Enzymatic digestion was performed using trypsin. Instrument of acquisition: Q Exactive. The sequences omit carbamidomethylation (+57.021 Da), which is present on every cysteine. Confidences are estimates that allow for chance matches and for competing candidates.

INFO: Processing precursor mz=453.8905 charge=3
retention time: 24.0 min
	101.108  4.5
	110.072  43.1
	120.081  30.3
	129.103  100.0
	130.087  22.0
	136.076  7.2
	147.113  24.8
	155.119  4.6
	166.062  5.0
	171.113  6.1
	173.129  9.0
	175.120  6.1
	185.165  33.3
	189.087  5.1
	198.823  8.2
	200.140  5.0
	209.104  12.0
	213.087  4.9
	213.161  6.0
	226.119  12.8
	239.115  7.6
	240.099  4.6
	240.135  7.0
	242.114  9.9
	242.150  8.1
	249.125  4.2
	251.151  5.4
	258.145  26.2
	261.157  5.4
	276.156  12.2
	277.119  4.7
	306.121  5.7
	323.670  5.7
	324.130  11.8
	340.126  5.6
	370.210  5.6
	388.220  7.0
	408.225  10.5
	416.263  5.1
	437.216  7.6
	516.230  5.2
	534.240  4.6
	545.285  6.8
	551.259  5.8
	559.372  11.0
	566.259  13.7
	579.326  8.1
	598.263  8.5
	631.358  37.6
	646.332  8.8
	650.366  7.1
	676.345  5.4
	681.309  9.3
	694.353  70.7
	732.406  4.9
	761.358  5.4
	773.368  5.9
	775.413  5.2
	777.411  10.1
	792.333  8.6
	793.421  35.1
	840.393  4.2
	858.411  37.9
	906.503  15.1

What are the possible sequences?
HADLNKFEEEK
Posterior probability: 99%

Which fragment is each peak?
129.103: y1-H2O; 110.072: immonium H; 120.081: immonium F; 258.145: y2-H2O; 147.113: y1; 130.087: y1-NH3; 276.156: y2; 209.104: b2; 324.130: b3; 681.309: y5; 437.216: b4; 551.259: b5; 306.121: b3-H2O; 516.230: y4-H2O; 534.240: y4; 101.108: immonium K
Probable co-eluting peptide: KATSIPDTHFNK, charge 3, m/z 453.57; its peaks: 200.140: b2; 261.157: y2; 388.220: b4; 408.225: y3; 545.285: y4; 646.332: y5; 761.358: y6; 858.411: y7